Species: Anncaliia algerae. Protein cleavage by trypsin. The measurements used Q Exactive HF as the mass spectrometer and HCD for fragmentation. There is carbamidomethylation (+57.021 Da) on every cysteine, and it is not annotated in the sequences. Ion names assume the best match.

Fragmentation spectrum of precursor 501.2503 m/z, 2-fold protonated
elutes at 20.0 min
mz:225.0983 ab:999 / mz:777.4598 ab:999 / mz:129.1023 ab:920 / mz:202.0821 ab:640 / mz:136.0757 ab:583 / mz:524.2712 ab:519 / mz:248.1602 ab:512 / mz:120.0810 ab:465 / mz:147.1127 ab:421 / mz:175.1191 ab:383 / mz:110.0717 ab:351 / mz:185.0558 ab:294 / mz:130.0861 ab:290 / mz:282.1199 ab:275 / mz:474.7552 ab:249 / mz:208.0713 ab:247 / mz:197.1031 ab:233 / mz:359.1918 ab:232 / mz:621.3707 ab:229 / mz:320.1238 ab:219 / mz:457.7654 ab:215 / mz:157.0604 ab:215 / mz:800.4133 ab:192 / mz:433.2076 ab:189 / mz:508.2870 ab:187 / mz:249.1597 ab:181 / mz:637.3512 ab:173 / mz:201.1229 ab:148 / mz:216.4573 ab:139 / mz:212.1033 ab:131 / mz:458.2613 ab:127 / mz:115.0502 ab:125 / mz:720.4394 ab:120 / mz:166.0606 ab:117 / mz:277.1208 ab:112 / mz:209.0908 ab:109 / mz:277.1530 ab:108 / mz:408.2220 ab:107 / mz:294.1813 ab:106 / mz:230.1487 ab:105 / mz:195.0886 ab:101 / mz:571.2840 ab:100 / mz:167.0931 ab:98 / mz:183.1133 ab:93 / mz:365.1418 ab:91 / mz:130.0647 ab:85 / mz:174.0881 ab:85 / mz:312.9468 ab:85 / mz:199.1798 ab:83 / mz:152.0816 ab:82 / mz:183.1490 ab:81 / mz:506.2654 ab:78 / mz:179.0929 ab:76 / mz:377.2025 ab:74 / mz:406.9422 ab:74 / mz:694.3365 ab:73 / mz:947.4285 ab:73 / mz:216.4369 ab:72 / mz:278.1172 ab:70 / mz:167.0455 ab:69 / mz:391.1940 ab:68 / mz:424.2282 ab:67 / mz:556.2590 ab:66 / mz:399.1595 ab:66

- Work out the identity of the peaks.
  120.0810  imm F
129.1023  y1-H2O
130.0861  y1-NH3
136.0757  imm Y
147.1127  y1
174.0881  a2
185.0558  b2-NH3
202.0821  b2
230.1487  y2-H2O
248.1602  y2
359.1918  y3-H2O
365.1418  b3
377.2025  y3
391.1940  int NYI
506.2654  y4-H2O
524.2712  y4
637.3512  y5
800.4133  y6

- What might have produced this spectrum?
  SNYIFETK
Probability correct: 99%

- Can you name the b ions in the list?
  b2 and b3.